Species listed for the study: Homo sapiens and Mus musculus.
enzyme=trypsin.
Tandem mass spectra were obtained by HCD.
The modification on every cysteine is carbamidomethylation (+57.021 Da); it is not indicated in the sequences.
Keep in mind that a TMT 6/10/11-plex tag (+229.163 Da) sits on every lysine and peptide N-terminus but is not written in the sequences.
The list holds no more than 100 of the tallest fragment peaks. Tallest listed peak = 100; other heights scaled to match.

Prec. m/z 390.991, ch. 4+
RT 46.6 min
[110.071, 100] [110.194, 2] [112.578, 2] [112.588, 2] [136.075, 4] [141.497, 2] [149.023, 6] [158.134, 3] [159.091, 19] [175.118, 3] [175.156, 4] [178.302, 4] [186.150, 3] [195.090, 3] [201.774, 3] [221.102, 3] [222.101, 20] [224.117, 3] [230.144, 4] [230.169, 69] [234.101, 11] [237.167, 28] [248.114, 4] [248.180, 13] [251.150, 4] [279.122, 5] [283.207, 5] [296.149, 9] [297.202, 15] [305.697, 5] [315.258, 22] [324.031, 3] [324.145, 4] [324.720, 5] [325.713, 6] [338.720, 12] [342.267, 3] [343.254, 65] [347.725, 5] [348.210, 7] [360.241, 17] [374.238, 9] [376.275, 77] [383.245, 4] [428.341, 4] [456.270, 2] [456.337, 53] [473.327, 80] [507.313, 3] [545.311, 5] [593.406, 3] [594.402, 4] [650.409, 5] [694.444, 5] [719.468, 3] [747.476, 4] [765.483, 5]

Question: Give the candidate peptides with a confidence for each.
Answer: ILHTAWHPK - 99%

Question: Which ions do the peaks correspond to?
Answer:
y1 376.275
y2 473.327
y2^2 237.167
y3^2 305.697
b1 343.254
b2 456.337
b3^2 297.202
b4 694.444
b4^2 347.725
b5 765.483
b5^2 383.245
b4-H2O^2 338.720
b5-H2O 747.476
b5-H2O^2 374.238
a1 315.258
a2 428.341
internal LH 251.150
internal WH-CO 296.149
internal WH 324.145
immonium H 110.071
immonium W 159.091
whole tag 230.169